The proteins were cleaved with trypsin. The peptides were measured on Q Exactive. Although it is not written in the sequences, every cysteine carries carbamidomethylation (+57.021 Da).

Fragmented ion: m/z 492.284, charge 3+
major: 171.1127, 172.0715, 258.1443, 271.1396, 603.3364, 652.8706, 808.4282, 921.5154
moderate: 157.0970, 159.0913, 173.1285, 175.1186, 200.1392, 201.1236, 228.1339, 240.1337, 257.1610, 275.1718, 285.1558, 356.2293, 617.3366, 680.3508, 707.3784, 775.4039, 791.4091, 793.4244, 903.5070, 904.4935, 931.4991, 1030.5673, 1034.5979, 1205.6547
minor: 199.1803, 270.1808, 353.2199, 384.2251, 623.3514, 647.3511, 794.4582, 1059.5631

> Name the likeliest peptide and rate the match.
GLVGNIITRFEQK
Estimated probability: 99%
Alternatives: none

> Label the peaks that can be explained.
{"157.10": "internal VG", "171.11": "b2", "172.07": "internal GN", "200.14": "internal NI-28", "228.13": "internal NI", "257.16": "y2-18", "258.14": "y2-17", "270.18": "b3", "271.14": "internal VGN", "275.17": "y2", "285.16": "internal GNI", "384.23": "internal LVGN", "603.34": "y10^2+", "652.87": "y11^2+", "707.38": "y5", "791.41": "y6-17", "808.43": "y6", "903.51": "y7-18", "904.49": "y7-17", "921.52": "y7", "1034.60": "y8", "1205.65": "y10"}

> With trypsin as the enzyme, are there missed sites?
1 altogether: after R9.

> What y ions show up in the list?
y2, y5, y6, y7, y8, y10 and y11.

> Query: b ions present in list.
b2 and b3.

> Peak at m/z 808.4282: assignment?
You are looking at y6 at m/z 808.4282, which corresponds to the last 6 residues (TRFEQK), charge 1+.